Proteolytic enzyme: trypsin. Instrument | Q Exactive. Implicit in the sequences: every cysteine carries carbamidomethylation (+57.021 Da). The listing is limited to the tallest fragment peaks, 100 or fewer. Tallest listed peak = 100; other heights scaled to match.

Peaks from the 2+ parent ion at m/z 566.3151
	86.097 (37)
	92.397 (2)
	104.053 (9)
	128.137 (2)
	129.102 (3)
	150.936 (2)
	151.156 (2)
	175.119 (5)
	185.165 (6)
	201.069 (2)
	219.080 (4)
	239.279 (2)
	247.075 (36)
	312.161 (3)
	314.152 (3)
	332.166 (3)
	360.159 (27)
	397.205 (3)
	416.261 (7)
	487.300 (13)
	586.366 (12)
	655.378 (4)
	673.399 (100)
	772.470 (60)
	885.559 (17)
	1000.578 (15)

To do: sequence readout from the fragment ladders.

With m/z 566.3151 and charge 2+, the precursor has a neutral mass of 1130.616 Da.

y series, read from the C-terminus, starting from water plus a proton (19.018):
y1 175.119: +156.101 = R
y3 416.261: +241.142 = perhaps L/I + Q (order unknown)
y4 487.300: +71.039 = A
y5 586.366: +99.066 = V
y6 673.399: +87.033 = S
y7 772.470: +99.071 = V
y8 885.559: +113.089 = L/I
y9 1000.578: +115.019 = D
Subtracting the last y ion from MH+: 131.04 = M

b series from the N-terminal end, starting value H+ (1.007):
b2 247.075: +246.068 = perhaps D + M (order unknown)
b3 360.159: +113.084 = L/I

Putting the steps together: MDLVSVA<gap 241.142>R. This is not a full sequence. I and L are not distinguished.

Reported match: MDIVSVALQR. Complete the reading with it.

LQ weighs 241.143, for the gap of 241.142.
The peptide's calculated mass is 1130.612 Da.

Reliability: almost certain
Matched peaks: 673.40 -> y(6); 772.47 -> y(7); 86.10 -> immonium L/I; 247.08 -> b(2); 360.16 -> b(3); 885.56 -> y(8); 1000.58 -> y(9); 487.30 -> y(4); 586.37 -> y(5); 104.05 -> immonium M; 416.26 -> y(3); 175.12 -> y(1); 219.08 -> a(2); 332.17 -> a(3)